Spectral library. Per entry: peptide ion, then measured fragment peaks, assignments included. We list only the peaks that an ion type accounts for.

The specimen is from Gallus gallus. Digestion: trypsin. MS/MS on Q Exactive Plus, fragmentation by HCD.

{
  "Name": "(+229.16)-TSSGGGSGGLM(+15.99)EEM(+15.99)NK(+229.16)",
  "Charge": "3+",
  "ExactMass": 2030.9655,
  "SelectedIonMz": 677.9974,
  "peak_list": {"230.171": [33, "tag ion"],"249.091": [4, "int. M(+15.99)E-CO"],"259.075": [9, "int. M(+15.99)E-H2O"],"277.086": [16, "int. M(+15.99)E"],"331.219": [6, "b1"],"376.276": [30, "y1"],"388.116": [6, "int. M(+15.99)EE-H2O"],"406.128": [6, "int. M(+15.99)EE"],"418.252": [4, "b2"],"439.215": [13, "y5-H2O++"],"473.293": [7, "y2-NH3"],"490.319": [44, "y2"],"505.280": [7, "b3"],"562.303": [5, "b4"],"573.357": [30, "y3-CH4SO"],"619.326": [9, "b5"],"637.355": [19, "y3"],"676.347": [18, "b6"],"702.400": [22, "y4-CH4SO"],"735.383": [6, "a7"],"748.383": [4, "y4-H2O"],"763.380": [12, "b7"],"766.398": [13, "y4"],"802.388": [4, "b8-H2O"],"820.401": [13, "b8"],"831.441": [23, "y5-CH4SO"],"849.429": [7, "a9"],"859.412": [7, "b9-H2O"],"877.422": [100, "b9"],"895.442": [14, "y5"],"962.511": [19, "a10"],"972.498": [4, "b10-H2O"],"978.481": [6, "y6-CH4SO"],"990.508": [37, "b10"],"1073.538": [3, "b11-CH4SO"],"1137.541": [5, "b11"]}
}
Confidence in the match: almost certain, 99%

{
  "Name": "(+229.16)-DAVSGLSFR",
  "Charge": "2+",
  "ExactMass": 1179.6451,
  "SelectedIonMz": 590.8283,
  "peak_list": {"112.087": [16, "imm R-NH3"],"120.081": [66, "imm F"],"158.092": [39, "y1-NH3"],"175.119": [87, "y1"],"207.112": [26, "int. SF-CO"],"230.170": [78, "tag ion"],"235.107": [14, "int. SF"],"240.135": [5, "int. AVS-H2O"],"258.144": [6, "int. AVS"],"305.161": [22, "y2-NH3"],"322.187": [9, "y2"],"345.197": [52, "b1"],"388.241": [14, "a2"],"392.192": [19, "y3-NH3"],"416.235": [35, "b2"],"487.306": [11, "a3"],"515.303": [39, "b3"],"579.326": [11, "y5"],"581.824": [25, "precursor-H2O++"],"602.334": [11, "b4"],"641.343": [8, "b5-H2O"],"659.354": [76, "b5"],"666.352": [25, "y6"],"744.446": [28, "a6"],"765.427": [20, "y7"],"772.439": [44, "b6"],"818.460": [10, "y8-H2O"],"831.475": [11, "a7"],"836.461": [100, "y8"],"841.462": [32, "b7-H2O"],"859.474": [32, "b7"]}
}
Confidence in the match: almost certain, 99%

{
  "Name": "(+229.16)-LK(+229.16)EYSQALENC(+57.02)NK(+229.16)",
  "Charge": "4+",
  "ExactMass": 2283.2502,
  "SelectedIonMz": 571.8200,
  "peak_list": {"101.071": [5, "imm Q"],"102.055": [8, "imm E"],"133.043": [8, "imm C(cam)"],"136.075": [5, "imm Y"],"230.170": [41, "tag ion"],"243.133": [2, "int. LE"],"275.081": [5, "int. NC(+57.02)"],"317.164": [3, "y3-NH3++"],"325.676": [3, "y3++"],"350.760": [5, "b2++"],"376.275": [32, "y1"],"415.279": [17, "b3++"],"473.291": [5, "y2-NH3"],"490.318": [33, "y2"],"496.811": [18, "b4++"],"531.322": [20, "b5-H2O++"],"540.329": [28, "b5++"],"595.352": [8, "b6-H2O++"],"604.356": [100, "b6++"],"631.361": [4, "b7-NH3++"],"633.319": [2, "y3-NH3"],"639.875": [98, "b7++"],"650.347": [13, "y3"],"687.901": [2, "b8-NH3++"],"696.417": [21, "b8++"],"747.360": [6, "y4-NH3"],"760.938": [16, "b9++"],"764.391": [11, "y4"],"817.955": [4, "b10++"],"875.424": [3, "y5-H2O"],"876.399": [9, "y5-NH3"],"893.427": [4, "y5"]}
}
Confidence in the match: almost certain, 99%

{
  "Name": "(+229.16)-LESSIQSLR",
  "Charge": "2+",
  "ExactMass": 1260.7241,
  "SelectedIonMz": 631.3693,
  "peak_list": {"101.071": [13, "imm Q"],"112.087": [10, "imm R-NH3"],"158.092": [22, "y1-NH3"],"173.128": [14, "int. SI-CO"],"175.119": [100, "y1"],"201.123": [11, "int. SI"],"230.170": [80, "tag ion"],"271.176": [14, "y2-NH3"],"288.202": [9, "y2"],"315.258": [20, "a1"],"343.254": [27, "b1"],"358.209": [8, "y3-NH3"],"375.234": [6, "y3"],"444.302": [9, "a2"],"472.295": [21, "b2"],"503.288": [4, "y4"],"559.333": [7, "b3"],"618.367": [6, "a4"],"622.364": [27, "precursor-H2O++"],"628.348": [9, "b4-H2O"],"646.360": [49, "b4"],"703.408": [5, "y6"],"731.450": [9, "a5"],"741.434": [5, "b5-H2O"],"759.445": [37, "b5"],"790.441": [32, "y7"],"887.505": [34, "b6"],"919.484": [38, "y8"],"974.535": [25, "b7"]}
}
Confidence in the match: almost certain, 99%